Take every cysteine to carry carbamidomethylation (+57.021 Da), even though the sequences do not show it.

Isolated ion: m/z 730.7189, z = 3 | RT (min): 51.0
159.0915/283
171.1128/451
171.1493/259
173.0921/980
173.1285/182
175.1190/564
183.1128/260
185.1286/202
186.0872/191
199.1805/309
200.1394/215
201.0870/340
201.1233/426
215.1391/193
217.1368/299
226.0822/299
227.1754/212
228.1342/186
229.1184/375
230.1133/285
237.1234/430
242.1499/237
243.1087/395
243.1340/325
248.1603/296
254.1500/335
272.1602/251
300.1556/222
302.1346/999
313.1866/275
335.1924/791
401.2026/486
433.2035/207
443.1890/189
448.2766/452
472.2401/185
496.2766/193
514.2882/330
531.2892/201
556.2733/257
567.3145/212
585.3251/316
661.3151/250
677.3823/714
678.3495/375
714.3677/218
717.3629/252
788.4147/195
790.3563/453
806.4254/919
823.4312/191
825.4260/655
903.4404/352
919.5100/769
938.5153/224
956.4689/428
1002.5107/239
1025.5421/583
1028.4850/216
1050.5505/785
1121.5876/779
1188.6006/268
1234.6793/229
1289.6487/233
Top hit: TAEVLAENQLAMLETQISTK
Confidence: secure
PTMs: none
Calculated monoisotopic mass: 2189.1249 Da
Precursor error: +4.5 ppm
Intensity explained: 61%
Backbone bonds with an ion: 15 of 19
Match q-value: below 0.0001
Source protein: Membrane protein (VSAL_I3051, B6EHF6)
Neutral mass: 2189.135 Da
Residues the ladder does not order: T1-A2, N8-Q9, T15-Q16, T19-K20
Peak annotations: 173.0921 is b2, 173.1285 is internal-IS-CO, 183.1128 is internal-IS-H2O, 185.1286 is internal-LA, 201.0870 is internal-AE, 201.1233 is internal-IS, 215.1391 is internal-LE-CO, 229.1184 is internal-EV, 230.1133 is internal-TQ, 242.1499 is internal-QL, 243.1087 is internal-NQ, 243.1340 is internal-LE, 248.1603 is y2, 300.1556 is internal-AEV, 302.1346 is b3, 313.1866 is internal-QLA, 335.1924 is y3, 401.2026 is b4, 443.1890 is internal-AENQ, 448.2766 is y4, 472.2401 is internal-LETQ, 496.2766 is b5-H2O, 514.2882 is b5, 567.3145 is b6-H2O, 585.3251 is b6, 677.3823 is y6, 714.3677 is b7, 788.4147 is y7-H2O, 806.4254 is y7, 919.5100 is y8, 956.4689 is b9, 1050.5505 is y9, 1121.5876 is y10, 1234.6793 is y11

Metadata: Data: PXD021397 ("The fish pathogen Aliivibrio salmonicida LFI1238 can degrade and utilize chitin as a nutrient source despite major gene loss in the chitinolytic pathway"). Source organism: Aliivibrio salmonicida LFI1238. The sample: strain: LFI1238; medium: minimal medium with 1% beta-chitin as sole carbon source; time: mid-exponential phase. Proteolysis: trypsin. Fragmentation was carried out by HCD, with Q Exactive as the instrument.